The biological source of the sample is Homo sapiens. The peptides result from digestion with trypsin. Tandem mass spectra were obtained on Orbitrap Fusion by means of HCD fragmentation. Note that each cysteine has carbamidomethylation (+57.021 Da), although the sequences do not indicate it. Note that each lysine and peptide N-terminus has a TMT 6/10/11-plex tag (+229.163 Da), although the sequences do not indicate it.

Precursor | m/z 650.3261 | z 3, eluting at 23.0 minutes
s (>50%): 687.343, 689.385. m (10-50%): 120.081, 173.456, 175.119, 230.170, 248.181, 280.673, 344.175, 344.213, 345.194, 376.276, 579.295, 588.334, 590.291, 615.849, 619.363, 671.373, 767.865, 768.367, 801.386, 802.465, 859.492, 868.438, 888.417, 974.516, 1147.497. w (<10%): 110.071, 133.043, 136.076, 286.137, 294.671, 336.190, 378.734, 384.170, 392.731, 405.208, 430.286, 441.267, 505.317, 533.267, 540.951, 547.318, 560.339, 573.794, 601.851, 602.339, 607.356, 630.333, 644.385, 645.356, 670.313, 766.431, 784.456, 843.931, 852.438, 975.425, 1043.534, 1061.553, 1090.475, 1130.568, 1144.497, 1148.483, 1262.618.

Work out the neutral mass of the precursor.
That works out to 1947.956 Da: (m/z − 1.00728) × 3.

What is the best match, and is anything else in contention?
NPFTLGDSSNPGQTER (confidence 99%)

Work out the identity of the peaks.
175.12 [y1], 405.21 [y3], 533.27 [y4], 590.29 [y5], 687.34 [y6], 344.18 [y6^2], 801.39 [y7], 888.42 [y8], 1090.48 [y10], 1147.50 [y11], 344.21 [b1], 441.27 [b2], 588.33 [b3], 689.39 [b4], 802.47 [b5], 859.49 [b6], 974.52 [b7], 1061.55 [b8], 1262.62 [b10], 670.31 [y6-NH3], 671.37 [b4-H2O], 784.46 [b5-H2O], 1043.53 [b8-H2O], 1130.57 [b9-H2O], 560.34 [a3], 286.14 [int(LGD)], 120.08 [immonium F], 230.17 [cleaved tag]

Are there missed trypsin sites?
None present.

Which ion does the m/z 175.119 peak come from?
What appears at m/z 175.119 is y1, namely the last residue (R), charge 1+.

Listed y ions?
y1, y3, y4, y5, y6, y7, y8, y10 and y11.